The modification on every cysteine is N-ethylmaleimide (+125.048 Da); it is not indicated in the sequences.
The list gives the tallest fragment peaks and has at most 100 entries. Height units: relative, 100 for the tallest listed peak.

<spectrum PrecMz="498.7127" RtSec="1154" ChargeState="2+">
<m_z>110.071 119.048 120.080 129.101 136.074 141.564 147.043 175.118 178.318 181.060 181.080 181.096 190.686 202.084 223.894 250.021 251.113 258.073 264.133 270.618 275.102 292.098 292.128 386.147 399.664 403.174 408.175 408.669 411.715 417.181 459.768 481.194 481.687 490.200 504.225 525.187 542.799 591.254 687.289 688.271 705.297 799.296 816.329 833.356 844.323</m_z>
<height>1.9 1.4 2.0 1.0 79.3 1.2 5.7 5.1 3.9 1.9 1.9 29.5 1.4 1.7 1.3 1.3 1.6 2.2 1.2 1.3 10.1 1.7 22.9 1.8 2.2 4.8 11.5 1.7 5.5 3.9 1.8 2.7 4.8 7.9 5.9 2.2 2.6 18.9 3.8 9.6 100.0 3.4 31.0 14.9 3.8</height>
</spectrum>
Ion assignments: y1 +R (175.118); y2 +C (403.174); y3 +T (504.225); y4 +S (591.254); y5 +N (705.297); y6 +Q (833.356); y6^2 (417.181); b2 +YQ (292.128); y2-17 (386.147); y5-18 (687.289); y5-17 (688.271); y6-17 (816.329); y6-18^2 (408.175); y6-17^2 (408.669); b2-17 (275.102); a2 (264.133); precursor-17^2 (490.200); Y immonium (136.074)
Best candidate: YQNSTCR
How sure: 99%
Close rivals: nothing close
PTMs: only the fixed ones; Formula: C40H61N13O15S; Calculated mass: 995.4131 Da; Precursor error: -2.2 ppm; Share of listed intensity explained: 78%; Cleavages seen: 6 of 6; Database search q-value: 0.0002; Measured neutral mass: 995.411 Da; Order not shown by the fragments: none

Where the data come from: Organisms in this study: Yarrowia lipolytica and Rhodotorula toruloides. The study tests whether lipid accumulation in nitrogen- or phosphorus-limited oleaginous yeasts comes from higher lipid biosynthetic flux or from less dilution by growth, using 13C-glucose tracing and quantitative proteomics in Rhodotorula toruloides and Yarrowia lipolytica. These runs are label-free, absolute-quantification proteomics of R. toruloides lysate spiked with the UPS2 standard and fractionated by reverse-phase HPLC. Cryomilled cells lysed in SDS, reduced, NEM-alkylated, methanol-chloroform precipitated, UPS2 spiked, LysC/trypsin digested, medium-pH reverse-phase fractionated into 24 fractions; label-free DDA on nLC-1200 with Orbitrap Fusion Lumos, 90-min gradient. Conditions of this sample: strain: IFO0880; material: cells; method: label-free data-dependent acquisition, Orbitrap Fusion Lumos. Enzymatic digestion was performed using trypsin. The fragmentation method was HCD.